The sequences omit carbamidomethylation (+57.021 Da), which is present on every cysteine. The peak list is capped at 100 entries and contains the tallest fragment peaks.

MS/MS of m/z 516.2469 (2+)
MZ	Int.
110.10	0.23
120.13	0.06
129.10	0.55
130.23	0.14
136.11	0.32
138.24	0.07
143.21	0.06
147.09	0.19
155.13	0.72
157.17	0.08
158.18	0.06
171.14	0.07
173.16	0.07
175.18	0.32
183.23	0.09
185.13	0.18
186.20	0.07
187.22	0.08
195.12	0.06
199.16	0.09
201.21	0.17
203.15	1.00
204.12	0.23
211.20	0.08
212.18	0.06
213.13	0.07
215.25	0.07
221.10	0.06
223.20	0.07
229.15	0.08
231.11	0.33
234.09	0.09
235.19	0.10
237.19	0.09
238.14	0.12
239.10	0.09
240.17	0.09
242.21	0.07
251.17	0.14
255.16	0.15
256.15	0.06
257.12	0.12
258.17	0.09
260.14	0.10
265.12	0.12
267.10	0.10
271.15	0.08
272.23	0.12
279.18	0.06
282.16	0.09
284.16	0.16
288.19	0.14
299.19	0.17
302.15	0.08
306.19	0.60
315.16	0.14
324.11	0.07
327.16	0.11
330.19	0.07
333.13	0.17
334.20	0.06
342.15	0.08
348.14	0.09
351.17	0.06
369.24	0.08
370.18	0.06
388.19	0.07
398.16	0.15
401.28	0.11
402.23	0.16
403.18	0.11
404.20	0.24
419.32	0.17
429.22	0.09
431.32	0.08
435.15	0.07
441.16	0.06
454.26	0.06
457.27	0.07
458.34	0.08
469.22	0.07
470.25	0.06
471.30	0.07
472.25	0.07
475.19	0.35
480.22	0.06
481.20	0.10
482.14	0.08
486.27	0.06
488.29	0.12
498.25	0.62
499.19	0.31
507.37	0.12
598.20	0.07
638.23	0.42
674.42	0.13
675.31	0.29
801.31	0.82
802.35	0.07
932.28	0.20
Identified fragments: 147.09 = y1 +K, 204.12 = y2 +G, 333.13 = y3 +E, 404.20 = y4 +A, 475.19 = y5 +A, 238.14 = y5²⁺, 638.23 = y6 +Y, 801.31 = y7 +Y, 401.28 = y7²⁺, 932.28 = y8 +M, 231.11 = b2 +VM, 129.10 = y1-H2O, 315.16 = y3-H2O, 457.27 = y5-H2O, 213.13 = b2-H2O, 203.15 = a2, 507.37 = p-H2O²⁺, 136.11 = imm(Y), 802.35 = y7+i
Best hit: VMYYAAEGK [0.99]
Calculated mass: 1030.4794 Da; Precursor error: -0.1 ppm; Explained intensity: 36%; Bonds covered: 8 of 8; Precursor neutral mass: 1030.479 Da

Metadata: Biological source: Salmonella phage SPN3US. The sample: material: cells; medium: M9CA medium with glucose. enzyme=trypsin. The peptides were measured on Orbitrap Fusion Lumos. Fragment m/z values are accurate only to about 0.5.